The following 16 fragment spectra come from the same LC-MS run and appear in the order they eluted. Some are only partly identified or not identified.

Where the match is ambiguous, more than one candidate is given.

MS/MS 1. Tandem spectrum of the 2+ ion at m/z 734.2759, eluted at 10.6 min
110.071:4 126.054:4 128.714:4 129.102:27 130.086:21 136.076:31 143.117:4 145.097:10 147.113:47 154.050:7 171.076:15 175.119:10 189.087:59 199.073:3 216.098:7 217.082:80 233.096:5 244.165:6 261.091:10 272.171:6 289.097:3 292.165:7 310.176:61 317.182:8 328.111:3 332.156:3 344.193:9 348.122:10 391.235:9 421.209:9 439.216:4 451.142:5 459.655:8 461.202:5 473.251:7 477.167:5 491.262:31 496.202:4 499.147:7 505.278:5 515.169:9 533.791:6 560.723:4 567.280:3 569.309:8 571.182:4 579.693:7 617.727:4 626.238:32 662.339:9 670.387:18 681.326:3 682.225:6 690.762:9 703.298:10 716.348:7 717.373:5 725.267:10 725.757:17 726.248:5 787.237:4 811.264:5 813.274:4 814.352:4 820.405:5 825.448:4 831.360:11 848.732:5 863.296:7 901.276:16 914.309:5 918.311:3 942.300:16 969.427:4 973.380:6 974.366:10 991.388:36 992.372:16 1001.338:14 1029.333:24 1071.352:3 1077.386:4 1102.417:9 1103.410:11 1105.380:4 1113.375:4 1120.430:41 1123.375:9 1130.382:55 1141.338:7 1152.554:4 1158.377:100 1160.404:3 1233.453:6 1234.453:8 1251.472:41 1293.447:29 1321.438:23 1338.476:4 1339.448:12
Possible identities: none found

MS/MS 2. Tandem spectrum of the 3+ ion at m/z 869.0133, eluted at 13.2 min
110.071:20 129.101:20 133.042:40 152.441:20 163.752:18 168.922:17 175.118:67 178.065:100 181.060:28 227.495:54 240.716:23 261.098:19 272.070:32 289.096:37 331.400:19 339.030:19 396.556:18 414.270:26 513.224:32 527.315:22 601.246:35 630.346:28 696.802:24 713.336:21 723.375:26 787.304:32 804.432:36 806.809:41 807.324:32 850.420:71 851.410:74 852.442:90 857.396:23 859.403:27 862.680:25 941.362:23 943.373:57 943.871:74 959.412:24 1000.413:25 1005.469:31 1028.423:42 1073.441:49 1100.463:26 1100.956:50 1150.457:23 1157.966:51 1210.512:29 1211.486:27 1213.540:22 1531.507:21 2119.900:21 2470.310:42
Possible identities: {"C[Carbamidomethyl]QDGSGIC[Carbamidomethyl]INC[Carbamidomethyl]QHNTAGEHC[Carbamidomethyl]ER isolated at M+2": "confident"}
Calculated monoisotopic mass: 2602.0166 Da
Share of listed intensity explained: 42%
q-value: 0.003
Fragment ions: Imm-H (110.071); a1 (133.042); y1 (175.118); a2 (261.098); b2-NH3 (272.070); b2 (289.096); y4 (601.246); y6 (787.304); y13^2 (806.809); precursor-NH3^3 (862.680); y15^2 (943.373); y15^2+i (943.871); y8 (959.412); y17^2 (1028.423); y9 (1073.441); y19^2 (1100.463); y19^2+i (1100.956); b20^2 (1150.457); y20^2 (1157.966); y10 (1210.512)

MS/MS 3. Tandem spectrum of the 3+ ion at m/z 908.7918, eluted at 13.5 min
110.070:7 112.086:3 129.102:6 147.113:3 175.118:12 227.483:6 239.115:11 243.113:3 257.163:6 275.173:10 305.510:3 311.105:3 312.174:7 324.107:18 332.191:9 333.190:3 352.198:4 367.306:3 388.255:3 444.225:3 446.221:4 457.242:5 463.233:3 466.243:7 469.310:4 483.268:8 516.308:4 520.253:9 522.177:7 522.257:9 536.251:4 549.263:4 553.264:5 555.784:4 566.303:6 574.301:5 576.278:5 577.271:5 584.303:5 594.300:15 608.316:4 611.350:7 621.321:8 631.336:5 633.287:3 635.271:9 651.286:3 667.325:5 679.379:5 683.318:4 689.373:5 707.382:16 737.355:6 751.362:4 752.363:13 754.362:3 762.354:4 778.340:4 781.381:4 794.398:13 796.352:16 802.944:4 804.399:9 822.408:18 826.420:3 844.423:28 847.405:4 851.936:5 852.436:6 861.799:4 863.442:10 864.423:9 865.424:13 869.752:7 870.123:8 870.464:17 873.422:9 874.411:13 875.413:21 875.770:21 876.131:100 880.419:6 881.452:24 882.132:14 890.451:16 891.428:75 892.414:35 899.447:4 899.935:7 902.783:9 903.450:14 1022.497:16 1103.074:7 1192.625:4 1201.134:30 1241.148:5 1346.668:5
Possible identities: {"RS[Phospho]PVSTRPLPSTSQKPIENQEHR": "tentative"}
Fragment ions: Imm-H (110.070); Imm-R-NH3 (112.086); y1 (175.118); y2 (312.174); b2 (324.107); y7^2 (463.233); y5 (683.318); b15-H3PO4^2 (802.944); b15^2 (851.936); b15^2+i (852.436); b7 (864.423); precursor-H3PO4^3 (876.131); precursor-H2O^3 (902.783); y8 (1022.497); y19^2 (1103.074); y21-NH3^2 (1192.625); y21^2 (1201.134)

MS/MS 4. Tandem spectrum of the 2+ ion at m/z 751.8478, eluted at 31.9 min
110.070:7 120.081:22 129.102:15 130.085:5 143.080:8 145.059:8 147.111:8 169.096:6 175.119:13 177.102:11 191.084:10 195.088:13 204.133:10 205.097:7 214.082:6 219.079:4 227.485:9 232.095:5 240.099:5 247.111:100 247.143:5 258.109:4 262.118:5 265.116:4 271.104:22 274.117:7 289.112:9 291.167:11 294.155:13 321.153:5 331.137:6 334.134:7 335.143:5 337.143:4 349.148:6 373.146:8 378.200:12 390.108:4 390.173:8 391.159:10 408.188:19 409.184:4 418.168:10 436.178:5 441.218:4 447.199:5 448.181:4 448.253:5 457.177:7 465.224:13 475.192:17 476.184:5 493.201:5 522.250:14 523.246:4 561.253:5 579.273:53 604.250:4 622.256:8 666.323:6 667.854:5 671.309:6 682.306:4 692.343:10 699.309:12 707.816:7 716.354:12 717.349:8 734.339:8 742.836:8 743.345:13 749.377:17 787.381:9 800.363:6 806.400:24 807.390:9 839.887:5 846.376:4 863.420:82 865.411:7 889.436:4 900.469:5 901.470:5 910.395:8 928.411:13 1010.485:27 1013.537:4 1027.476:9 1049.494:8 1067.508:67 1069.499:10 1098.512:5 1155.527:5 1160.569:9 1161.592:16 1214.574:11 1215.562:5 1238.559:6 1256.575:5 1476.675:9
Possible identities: {"GHVFEETQVAGTPM": "confident"}
Calculated monoisotopic mass: 1501.6871 Da
Share of listed intensity explained: 24%
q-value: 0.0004
Fragment ions: Imm-H (110.070); Imm-F (120.081); b2 (195.088); y2 (247.111); b3 (294.155); b4 (441.218); a6 (671.309); b6 (699.309); precursor-H2O^2 (742.836); precursor-NH3^2 (743.345); y8-NH3 (787.381); b7 (800.363); b8-H2O (910.395); b8 (928.411); b9 (1027.476); b10 (1098.512); b11 (1155.527); b12-H2O (1238.559); b12 (1256.575)

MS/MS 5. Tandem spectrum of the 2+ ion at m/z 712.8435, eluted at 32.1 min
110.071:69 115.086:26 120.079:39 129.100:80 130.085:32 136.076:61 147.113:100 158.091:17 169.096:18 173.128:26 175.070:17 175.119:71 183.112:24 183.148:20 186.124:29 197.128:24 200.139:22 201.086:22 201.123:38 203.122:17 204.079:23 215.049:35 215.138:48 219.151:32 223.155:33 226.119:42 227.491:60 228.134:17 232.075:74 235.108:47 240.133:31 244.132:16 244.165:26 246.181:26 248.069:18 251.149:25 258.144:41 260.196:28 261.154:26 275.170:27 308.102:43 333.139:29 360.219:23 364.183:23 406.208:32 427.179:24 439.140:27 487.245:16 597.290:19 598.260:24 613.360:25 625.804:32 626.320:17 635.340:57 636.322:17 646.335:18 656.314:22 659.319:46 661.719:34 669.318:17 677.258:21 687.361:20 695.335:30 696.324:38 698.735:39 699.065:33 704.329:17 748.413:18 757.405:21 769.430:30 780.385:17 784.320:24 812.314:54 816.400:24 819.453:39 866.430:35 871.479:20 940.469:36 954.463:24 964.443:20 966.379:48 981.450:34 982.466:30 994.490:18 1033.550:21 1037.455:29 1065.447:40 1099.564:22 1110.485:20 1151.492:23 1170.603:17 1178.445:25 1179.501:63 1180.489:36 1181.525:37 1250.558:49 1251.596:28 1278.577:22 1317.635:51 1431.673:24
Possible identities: {"SSGC[Carbamidomethyl]DVALPGVNVK with a sodium ion in place of a proton (+21.982 Da) (unlocalised)": "fairly confident"}
Fragment ions: y1-H2O (129.100); y1-NH3 (130.085); y1 (147.113); b2 (175.070); y2 (246.181); y3 (360.219); y11^2 (597.290); y6 (613.360); y12^2 (625.804); y13^2 (669.318); precursor-NH3^2 (704.329); a8 (784.320); b8 (812.314); b10 (966.379); y10 (1033.550); a11 (1037.455); b11 (1065.447); a12 (1151.492); b12 (1179.501); a13 (1250.558); b13 (1278.577)

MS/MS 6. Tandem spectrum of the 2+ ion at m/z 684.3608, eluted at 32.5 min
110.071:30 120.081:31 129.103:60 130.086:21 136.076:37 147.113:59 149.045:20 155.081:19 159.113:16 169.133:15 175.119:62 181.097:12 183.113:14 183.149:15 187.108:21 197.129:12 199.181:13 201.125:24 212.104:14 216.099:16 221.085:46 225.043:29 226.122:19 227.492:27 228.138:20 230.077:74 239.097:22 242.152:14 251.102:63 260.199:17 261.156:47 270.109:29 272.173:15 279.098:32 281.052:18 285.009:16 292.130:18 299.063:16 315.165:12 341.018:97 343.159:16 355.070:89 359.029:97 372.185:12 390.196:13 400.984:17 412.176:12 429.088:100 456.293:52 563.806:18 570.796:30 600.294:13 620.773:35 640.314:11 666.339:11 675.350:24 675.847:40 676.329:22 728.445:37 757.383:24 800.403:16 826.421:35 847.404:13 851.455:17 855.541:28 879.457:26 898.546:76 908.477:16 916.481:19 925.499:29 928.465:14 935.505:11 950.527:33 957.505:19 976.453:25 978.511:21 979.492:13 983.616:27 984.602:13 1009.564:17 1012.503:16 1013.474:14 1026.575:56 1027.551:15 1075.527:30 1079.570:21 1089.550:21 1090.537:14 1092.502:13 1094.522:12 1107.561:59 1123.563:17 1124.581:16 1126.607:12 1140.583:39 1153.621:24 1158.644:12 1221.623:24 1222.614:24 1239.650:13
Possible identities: not identified

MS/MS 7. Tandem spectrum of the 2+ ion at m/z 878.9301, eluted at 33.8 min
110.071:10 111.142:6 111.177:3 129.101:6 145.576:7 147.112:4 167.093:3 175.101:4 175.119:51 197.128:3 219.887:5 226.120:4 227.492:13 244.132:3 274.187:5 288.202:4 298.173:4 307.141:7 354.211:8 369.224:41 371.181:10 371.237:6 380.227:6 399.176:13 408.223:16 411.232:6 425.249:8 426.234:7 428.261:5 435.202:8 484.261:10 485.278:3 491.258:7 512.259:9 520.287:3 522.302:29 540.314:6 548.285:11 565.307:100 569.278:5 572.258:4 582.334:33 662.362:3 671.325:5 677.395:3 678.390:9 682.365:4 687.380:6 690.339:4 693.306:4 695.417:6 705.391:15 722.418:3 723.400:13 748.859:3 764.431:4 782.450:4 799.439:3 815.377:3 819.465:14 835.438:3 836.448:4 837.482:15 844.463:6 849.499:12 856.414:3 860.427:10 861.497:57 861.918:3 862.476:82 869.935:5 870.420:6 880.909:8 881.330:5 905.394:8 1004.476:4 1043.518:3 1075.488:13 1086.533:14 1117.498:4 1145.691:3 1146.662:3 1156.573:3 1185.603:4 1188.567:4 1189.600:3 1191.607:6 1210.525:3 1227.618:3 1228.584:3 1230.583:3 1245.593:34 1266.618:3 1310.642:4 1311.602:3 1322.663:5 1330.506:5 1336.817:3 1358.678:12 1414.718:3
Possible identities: {"GFGHIGIAVPDVHGAC[Carbamidomethyl]K with a sodium ion in place of a proton (+21.982 Da) (unlocalised)": "fairly confident"}
Fragment ions: Imm-H (110.071); y1-H2O (129.101); y1 (147.112); y2 (307.141); a4 (371.181); b4 (399.176); y4 (435.202); a5 (484.261); b5 (512.259); b6 (569.278); y5 (572.258); y6 (671.325); b7 (682.365); b14^2 (690.339); precursor-H2O^2 (869.935); precursor-NH3^2 (870.420); y8 (905.394); y10 (1075.488); b11 (1086.533); b12 (1185.603); y11 (1188.567); y12-NH3 (1228.584); y12 (1245.593); b13 (1322.663); y13 (1358.678)

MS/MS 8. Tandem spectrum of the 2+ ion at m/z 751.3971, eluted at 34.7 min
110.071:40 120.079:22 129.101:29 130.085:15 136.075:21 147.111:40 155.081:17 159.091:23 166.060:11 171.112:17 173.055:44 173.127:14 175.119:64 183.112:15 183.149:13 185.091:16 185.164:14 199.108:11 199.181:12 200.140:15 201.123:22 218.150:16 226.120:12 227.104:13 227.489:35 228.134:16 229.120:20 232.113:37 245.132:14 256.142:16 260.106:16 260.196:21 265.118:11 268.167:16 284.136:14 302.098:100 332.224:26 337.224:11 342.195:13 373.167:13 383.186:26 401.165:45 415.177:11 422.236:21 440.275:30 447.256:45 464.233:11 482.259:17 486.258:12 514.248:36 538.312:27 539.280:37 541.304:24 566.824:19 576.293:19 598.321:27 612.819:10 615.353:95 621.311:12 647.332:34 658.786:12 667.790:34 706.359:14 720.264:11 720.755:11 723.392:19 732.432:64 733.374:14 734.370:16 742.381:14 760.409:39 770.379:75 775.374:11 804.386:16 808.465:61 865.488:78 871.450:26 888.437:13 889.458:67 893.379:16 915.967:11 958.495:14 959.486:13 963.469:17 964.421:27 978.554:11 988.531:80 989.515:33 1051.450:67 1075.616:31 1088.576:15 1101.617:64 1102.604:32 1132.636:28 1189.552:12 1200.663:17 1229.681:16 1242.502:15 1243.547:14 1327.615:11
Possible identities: {"GDEVLVELAEN[Deamidated]GKK": "fairly confident"}
Calculated monoisotopic mass: 1500.7672 Da
Share of listed intensity explained: 29%
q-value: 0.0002
Fragment ions: y1-H2O (129.101); y1-NH3 (130.085); y1 (147.111); b2 (173.055); b3 (302.098); y3 (332.224); a4 (373.167); b4 (401.165); y4 (447.256); y9-NH3^2 (486.258); b5 (514.248); y5 (576.293); y6 (647.332); precursor-H2O^2 (742.381); y7 (760.409); y8-H2O (871.450); y8 (889.458); y9 (988.531); y10 (1101.617); y11 (1200.663)

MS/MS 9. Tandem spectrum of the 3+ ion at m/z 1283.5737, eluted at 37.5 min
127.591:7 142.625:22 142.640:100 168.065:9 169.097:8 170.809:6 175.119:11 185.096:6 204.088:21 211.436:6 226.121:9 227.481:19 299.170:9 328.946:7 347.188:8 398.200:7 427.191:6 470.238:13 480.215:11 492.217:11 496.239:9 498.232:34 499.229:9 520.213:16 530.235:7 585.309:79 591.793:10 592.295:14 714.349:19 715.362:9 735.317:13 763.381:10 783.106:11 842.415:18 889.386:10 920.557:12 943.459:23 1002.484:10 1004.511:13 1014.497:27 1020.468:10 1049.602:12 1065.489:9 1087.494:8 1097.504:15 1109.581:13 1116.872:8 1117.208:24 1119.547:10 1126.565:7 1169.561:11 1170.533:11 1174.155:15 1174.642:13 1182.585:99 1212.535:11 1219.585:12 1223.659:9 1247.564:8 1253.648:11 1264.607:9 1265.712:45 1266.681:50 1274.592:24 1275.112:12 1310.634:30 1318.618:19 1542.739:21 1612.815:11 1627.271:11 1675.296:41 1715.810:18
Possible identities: {"VAQAC[Carbamidomethyl]FETLSEGPEGVC[Carbamidomethyl]GSQESGRGAPAATQEPGAGQR isolated at M+2": "tentative", "VAQAC[Carbamidomethyl]FETLSEGPEGVC[Carbamidomethyl]GSQ[Deamidated]ESGRGAPAATQEPGAGQR isolated at M+1": "doubtful"}
The extra dalton could be deamidation or an isotope peak.
Fragment ions (top candidate): y1 (175.119); b3 (299.170); y10-NH3^2 (499.229); b5 (530.235); y6 (585.309); y12^2 (591.793); y12^2+i (592.295); y7 (714.349); y8 (842.415); b8-H2O (889.386); y9 (943.459); b9-H2O (1002.484); y10 (1014.497); b9 (1020.468); y12 (1182.585); y14 (1310.634)

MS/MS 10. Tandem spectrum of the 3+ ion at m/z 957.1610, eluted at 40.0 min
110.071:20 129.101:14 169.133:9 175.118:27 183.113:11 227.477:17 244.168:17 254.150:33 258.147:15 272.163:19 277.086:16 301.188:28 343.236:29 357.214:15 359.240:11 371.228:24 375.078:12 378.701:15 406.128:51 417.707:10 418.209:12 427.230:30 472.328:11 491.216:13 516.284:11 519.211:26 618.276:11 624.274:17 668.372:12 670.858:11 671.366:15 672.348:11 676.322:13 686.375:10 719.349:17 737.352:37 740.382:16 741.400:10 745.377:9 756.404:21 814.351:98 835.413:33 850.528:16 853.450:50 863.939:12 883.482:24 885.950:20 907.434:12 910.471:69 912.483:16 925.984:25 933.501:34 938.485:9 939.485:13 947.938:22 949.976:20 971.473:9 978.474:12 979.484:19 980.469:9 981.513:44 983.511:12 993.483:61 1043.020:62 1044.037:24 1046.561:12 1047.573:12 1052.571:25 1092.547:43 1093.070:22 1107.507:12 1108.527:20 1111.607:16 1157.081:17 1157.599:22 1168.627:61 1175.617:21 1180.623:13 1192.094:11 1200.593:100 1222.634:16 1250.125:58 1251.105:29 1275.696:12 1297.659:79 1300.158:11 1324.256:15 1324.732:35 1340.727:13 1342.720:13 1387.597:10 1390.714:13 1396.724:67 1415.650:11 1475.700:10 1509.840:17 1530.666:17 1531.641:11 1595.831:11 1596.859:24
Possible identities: unidentified

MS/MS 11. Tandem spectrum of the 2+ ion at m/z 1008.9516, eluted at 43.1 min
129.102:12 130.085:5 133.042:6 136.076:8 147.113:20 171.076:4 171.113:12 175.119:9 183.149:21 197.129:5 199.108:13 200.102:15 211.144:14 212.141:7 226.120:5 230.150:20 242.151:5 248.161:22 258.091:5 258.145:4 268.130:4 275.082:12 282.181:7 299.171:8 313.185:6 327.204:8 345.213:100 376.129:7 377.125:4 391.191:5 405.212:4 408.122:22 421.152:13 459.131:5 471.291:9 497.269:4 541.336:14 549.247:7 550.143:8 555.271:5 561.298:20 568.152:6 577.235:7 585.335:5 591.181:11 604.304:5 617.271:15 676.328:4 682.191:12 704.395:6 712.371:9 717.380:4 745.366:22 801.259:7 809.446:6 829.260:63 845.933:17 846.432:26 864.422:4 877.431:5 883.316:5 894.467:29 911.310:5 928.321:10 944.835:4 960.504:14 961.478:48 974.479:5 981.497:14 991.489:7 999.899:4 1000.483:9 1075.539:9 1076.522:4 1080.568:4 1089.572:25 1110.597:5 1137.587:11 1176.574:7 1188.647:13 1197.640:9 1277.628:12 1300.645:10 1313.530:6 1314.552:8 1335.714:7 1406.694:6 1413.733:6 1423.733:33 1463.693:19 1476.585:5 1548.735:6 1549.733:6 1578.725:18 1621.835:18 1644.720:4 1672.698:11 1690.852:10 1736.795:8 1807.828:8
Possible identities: {"C[Pyro-carbamidomethyl]YTC[Carbamidomethyl]NFVKPC[Carbamidomethyl]YPVPTK": "leaning"}
Fragment ions: y1-H2O (129.102); y1-NH3 (130.085); Imm-C(cam) (133.042); Imm-Y (136.076); y1 (147.113); internal-PT-CO (171.113); internal-PV (197.129); internal-PT (199.108); y2-H2O (230.150); y2 (248.161); internal-PC[Carbamidomethyl] (258.091); internal-C[Carbamidomethyl]N (275.082); y3-H2O (327.204); y3 (345.213); internal-TC[Carbamidomethyl]N (376.129); b3 (408.122); internal-PC[Carbamidomethyl]Y (421.152); y5 (541.336); internal-KPC[Carbamidomethyl]Y (549.247); b4-H2O (550.143); b4 (568.152); b9^2 (577.235); internal-PC[Carbamidomethyl]YPV (617.271); b5 (682.191); y6 (704.395); b6 (829.260); y7-H2O (846.432); y7 (864.422); b7-NH3 (911.310); b7 (928.321); y8 (961.478); y9 (1089.572); y10 (1188.647); b10 (1313.530); y11 (1335.714); b11 (1476.585); b13 (1672.698)

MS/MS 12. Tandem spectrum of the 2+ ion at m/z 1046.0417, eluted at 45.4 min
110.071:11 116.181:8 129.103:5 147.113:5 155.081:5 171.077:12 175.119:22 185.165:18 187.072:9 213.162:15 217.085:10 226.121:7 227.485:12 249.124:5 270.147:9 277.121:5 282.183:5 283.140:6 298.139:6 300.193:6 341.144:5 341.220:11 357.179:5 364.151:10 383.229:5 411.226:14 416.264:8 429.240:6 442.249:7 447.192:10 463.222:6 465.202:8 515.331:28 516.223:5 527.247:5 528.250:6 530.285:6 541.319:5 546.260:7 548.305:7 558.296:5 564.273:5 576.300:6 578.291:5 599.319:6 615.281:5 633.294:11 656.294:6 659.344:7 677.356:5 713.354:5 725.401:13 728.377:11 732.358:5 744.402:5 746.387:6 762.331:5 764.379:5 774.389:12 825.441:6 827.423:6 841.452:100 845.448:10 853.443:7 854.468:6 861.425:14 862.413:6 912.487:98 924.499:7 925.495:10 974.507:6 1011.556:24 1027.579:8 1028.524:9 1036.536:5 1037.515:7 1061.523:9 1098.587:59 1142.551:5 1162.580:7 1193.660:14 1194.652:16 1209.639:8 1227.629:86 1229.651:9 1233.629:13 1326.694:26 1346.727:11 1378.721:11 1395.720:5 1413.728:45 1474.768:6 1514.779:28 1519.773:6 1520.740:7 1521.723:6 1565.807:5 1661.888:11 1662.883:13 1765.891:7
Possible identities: {"KTQAESSKQIQQLESNNR isolated at M+2": "doubtful", "GGSARELLGPASFPSPPPTPR": "doubtful"}
Another sequence also explains some of the peaks.
Fragment ions (top candidate): y1 (175.119); b4 (429.240); b5 (558.296); b7 (732.358); precursor-NH3^2 (1036.536); b11 (1229.651); y13-NH3 (1514.779)

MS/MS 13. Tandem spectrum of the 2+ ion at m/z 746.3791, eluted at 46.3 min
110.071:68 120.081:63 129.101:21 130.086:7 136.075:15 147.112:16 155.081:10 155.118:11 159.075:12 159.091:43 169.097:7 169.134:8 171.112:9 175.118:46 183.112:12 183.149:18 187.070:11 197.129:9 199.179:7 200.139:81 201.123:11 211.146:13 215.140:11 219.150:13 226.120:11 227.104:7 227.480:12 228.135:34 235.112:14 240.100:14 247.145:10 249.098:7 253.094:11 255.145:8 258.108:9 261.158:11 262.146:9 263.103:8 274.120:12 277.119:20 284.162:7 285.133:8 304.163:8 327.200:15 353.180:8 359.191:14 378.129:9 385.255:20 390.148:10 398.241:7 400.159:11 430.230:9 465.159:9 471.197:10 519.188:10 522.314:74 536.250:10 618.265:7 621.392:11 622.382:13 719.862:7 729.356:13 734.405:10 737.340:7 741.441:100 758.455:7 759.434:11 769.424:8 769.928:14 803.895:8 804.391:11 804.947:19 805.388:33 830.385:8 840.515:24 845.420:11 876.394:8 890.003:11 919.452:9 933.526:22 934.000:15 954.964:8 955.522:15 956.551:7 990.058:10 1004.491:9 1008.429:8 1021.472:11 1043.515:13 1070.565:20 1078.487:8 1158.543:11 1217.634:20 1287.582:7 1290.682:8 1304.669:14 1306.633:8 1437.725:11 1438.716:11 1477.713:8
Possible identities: {"WSFDDVPMKPLR isolated at M+1": "confident"}
Calculated monoisotopic mass: 1489.7388 Da
Share of listed intensity explained: 25%
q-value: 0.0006
Fragment ions: Imm-F (120.081); Imm-W (159.091); y1 (175.118); b2 (274.120); internal-FDD (378.129); y3 (385.255); internal-SFDD (465.159); y6 (741.441); y7 (840.515); y8 (955.522); y9 (1070.565); y10 (1217.634); y11 (1304.669)

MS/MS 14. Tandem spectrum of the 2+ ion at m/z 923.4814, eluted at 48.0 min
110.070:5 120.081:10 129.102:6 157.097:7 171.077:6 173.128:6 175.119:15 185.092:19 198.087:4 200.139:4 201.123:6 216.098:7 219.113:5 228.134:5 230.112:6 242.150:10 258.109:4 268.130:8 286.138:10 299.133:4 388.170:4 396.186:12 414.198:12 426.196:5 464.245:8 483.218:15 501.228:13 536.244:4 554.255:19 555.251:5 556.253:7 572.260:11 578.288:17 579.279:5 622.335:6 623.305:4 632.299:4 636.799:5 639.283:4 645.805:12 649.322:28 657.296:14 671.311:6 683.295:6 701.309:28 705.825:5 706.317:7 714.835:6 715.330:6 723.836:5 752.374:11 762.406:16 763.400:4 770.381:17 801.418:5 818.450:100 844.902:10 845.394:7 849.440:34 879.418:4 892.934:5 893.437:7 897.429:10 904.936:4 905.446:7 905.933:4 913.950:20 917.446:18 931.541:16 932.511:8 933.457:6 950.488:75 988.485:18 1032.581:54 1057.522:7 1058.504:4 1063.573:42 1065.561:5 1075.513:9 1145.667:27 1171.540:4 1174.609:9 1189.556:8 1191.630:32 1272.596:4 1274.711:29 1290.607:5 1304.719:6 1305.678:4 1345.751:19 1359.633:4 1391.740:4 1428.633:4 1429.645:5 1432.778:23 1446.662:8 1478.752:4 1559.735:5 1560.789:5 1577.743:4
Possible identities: {"[Delta:H(2)C(2)]-SATQSAEITIPVTFQAR": "leaning"}
Fragment ions: Imm-F (120.081); a2 (157.097); internal-VT-CO (173.128); y1 (175.119); b2 (185.092); internal-QS-H2O (198.087); internal-VT (201.123); internal-QS (216.098); internal-TQ (230.112); b3-H2O (268.130); b3 (286.138); b4-H2O (396.186); b4 (414.198); b5-H2O (483.218); b5 (501.228); b6-H2O (554.255); b6 (572.260); y5 (622.335); b7-H2O (683.295); b7 (701.309); y7-NH3 (801.418); y7 (818.450); b9-H2O (897.429); y8 (931.541); y9 (1032.581); y10 (1145.667); y11 (1274.711); y12 (1345.751); y13 (1432.778)

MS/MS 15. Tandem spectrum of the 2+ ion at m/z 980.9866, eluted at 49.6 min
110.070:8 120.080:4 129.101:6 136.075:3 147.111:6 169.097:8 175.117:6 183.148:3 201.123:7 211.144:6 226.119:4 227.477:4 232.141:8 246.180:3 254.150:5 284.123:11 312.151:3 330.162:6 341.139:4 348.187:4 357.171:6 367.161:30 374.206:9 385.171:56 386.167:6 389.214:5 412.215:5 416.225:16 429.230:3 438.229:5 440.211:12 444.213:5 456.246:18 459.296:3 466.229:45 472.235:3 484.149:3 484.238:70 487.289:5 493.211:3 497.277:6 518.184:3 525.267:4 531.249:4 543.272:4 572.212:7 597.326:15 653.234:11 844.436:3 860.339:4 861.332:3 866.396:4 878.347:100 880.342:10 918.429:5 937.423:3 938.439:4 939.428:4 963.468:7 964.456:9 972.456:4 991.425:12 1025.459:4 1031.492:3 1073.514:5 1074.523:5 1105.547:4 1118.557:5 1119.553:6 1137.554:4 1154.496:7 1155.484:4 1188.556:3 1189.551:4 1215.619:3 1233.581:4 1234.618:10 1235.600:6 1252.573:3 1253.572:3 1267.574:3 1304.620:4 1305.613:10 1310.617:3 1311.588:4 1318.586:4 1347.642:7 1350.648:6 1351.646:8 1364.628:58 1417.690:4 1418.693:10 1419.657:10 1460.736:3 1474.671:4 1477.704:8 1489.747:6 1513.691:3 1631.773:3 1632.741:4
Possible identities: no confident match

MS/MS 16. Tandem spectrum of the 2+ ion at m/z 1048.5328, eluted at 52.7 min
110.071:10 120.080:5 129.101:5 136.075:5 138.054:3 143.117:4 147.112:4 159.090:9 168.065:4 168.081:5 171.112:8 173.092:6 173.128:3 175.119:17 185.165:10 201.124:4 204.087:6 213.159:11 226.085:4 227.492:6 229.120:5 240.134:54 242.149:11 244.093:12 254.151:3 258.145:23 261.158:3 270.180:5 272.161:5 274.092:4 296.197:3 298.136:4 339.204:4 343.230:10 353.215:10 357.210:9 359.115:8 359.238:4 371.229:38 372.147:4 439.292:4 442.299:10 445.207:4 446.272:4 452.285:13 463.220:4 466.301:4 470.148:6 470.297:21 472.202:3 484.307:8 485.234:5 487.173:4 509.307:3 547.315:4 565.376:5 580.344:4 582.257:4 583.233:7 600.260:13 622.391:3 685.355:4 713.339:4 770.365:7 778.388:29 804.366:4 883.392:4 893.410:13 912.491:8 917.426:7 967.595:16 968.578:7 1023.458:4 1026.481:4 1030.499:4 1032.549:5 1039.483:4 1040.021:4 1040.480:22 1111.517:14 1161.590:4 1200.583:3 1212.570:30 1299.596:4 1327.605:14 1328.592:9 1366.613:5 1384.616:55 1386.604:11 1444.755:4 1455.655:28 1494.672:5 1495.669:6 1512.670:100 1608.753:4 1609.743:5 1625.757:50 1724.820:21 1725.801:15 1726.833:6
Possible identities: {"GTVIVLGAGDTAFDC[Carbamidomethyl]ATSALR isolated at M+1": "confident"}
Calculated monoisotopic mass: 2094.0416 Da
Share of listed intensity explained: 69%
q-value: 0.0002
Fragment ions: Imm-F (120.080); internal-LG-CO (143.117); internal-LG (171.112); internal-TA (173.092); internal-TV-CO (173.128); y1 (175.119); internal-VI-CO (185.165); internal-TV (201.124); internal-VI (213.159); b3-H2O (240.134); internal-LGA (242.149); internal-AGD (244.093); internal-SAL-H2O (254.151); b3 (258.145); internal-VLG (270.180); internal-SAL (272.161); b4-H2O (353.215); y3 (359.238); b4 (371.229); a5 (442.299); y4 (446.272); b5-H2O (452.285); b5 (470.297); y5 (547.315); b6-H2O (565.376); b7-H2O (622.391); y7 (778.388); y16-H2O^2 (804.366); y8 (893.410); y9-NH3 (1023.458); y9 (1040.480); y10 (1111.517); y11 (1212.570); y12 (1327.605); y13-H2O (1366.613); y13 (1384.616); y14 (1455.655); y15-H2O (1494.672); y15-NH3 (1495.669); y15 (1512.670); y16-NH3 (1608.753); y16-NH3+i (1609.743); y16 (1625.757); y17 (1724.820)

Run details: The specimen is from Bos taurus. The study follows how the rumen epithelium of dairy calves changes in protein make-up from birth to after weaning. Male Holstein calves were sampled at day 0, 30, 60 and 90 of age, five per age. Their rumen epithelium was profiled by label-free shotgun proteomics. Sample conditions: strain: Holstein; material: rumen epithelium. Digestion of the proteins employed trypsin. Acquisition: HCD on Q Exactive HF.